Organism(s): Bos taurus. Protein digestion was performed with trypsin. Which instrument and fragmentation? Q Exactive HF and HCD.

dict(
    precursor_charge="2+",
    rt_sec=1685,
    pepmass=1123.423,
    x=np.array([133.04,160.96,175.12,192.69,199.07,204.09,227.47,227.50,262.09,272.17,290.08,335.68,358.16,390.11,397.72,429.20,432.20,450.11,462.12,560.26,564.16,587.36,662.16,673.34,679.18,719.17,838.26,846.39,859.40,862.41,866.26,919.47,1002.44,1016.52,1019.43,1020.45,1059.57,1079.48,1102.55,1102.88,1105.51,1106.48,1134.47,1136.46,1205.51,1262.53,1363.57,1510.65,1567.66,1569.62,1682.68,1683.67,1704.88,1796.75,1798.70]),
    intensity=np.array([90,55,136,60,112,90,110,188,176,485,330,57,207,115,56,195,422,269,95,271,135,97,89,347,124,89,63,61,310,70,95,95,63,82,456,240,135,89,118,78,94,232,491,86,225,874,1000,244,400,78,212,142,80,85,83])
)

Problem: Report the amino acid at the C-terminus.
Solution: R, arginine.

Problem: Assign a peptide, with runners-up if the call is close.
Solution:
1. C(cam)EC(cam)NDGFTGADC(cam)GELQC(cam)PR | 99%

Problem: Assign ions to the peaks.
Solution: a1 = 133.04; y1 = 175.12; a2 = 262.09; y2 = 272.17; b2 = 290.08; internal C(cam)ND = 390.11; y3 = 432.20; b3 = 450.11; y4 = 560.26; b4 = 564.16; b5-NH3 = 662.16; y5 = 673.34; b5 = 679.18; b6-NH3 = 719.17; y7 = 859.40; b7-NH3 = 866.26; y8 = 1019.43; y9 = 1134.47; y10 = 1205.51; y11 = 1262.53; y12 = 1363.57; y13 = 1510.65; y14 = 1567.66; y15 = 1682.68; y16 = 1796.75